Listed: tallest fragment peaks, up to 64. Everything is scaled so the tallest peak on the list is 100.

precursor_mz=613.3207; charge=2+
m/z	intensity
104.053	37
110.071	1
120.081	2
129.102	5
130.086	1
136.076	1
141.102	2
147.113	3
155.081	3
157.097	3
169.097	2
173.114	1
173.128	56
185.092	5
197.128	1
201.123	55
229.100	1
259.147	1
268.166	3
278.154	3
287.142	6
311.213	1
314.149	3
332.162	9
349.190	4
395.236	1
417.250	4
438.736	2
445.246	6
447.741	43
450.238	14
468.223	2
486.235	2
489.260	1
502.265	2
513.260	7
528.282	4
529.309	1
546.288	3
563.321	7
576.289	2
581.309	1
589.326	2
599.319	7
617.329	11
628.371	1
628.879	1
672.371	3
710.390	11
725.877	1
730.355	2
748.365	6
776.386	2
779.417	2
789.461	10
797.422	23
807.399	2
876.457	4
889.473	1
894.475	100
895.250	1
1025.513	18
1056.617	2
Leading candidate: SLMPSFITAMK (99%)
Mods: none
Precursor error: +1.8 ppm
Share of listed intensity explained: 83%
Backbone bonds with an ion: 9 of 10
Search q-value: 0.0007
Species: Akkermansia muciniphila
Marked peaks: y(8) = 894.48, a(2) = 173.13, b(2) = 201.12, y(8) 2+ = 447.74, Imm-M = 104.05, y(7) = 797.42, y(9) = 1025.51, y(4) = 450.24, y(6) = 710.39, internal-PSFITA = 617.33, b(3) = 332.16, y(5) = 563.32, y(9) 2+ = 513.26, internal-PSFI = 445.25, y(1)-H2O = 129.10, internal-PS = 185.09, y(3) = 349.19, y(8)-H2O = 876.46, y(1) = 147.11, internal-PSFIT = 546.29, internal-PS-CO = 157.10, y(2) = 278.15, Imm-F = 120.08, y(8)-H2O 2+ = 438.74, y(7)-H2O = 779.42, internal-MP = 229.10, y(1)-NH3 = 130.09

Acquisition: This one is from Akkermansia muciniphila ATCC BAA-835. Enzymatic digestion was performed using trypsin. Run on Orbitrap Exploris 480, fragmented with HCD.